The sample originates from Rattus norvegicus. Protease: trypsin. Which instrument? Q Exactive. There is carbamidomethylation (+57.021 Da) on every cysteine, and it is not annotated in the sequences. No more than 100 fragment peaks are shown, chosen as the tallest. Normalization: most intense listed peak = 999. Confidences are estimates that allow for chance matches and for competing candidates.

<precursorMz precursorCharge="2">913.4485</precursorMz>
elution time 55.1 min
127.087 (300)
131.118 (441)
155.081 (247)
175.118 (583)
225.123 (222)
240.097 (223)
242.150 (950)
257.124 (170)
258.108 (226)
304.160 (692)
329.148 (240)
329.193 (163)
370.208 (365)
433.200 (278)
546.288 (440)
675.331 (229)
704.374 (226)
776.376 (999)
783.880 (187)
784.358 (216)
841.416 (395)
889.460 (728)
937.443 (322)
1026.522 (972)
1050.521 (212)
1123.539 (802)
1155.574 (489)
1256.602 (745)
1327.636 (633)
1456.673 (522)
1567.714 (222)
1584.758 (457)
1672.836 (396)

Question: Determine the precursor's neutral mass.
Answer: The m/z less the proton mass (1.00728), all multiplied by 2, is 1824.882 Da.

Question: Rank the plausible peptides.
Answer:
1) LQQEATEHITEIEER (prob. 99%)

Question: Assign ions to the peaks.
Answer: 175.118: y1; 225.123: b2-NH3; 240.097: int. QE-H2O; 242.150: b2; 257.124: int. QQ; 258.108: int. QE; 304.160: y2; 370.208: b3; 433.200: y3; 546.288: y4; 675.331: y5; 776.376: y6; 783.880: y13-H2O²⁺; 784.358: y13-NH3²⁺; 889.460: y7; 937.443: b8; 1026.522: y8; 1050.521: b9; 1155.574: y9; 1256.602: y10; 1327.636: y11; 1456.673: y12; 1567.714: y13-NH3; 1584.758: y13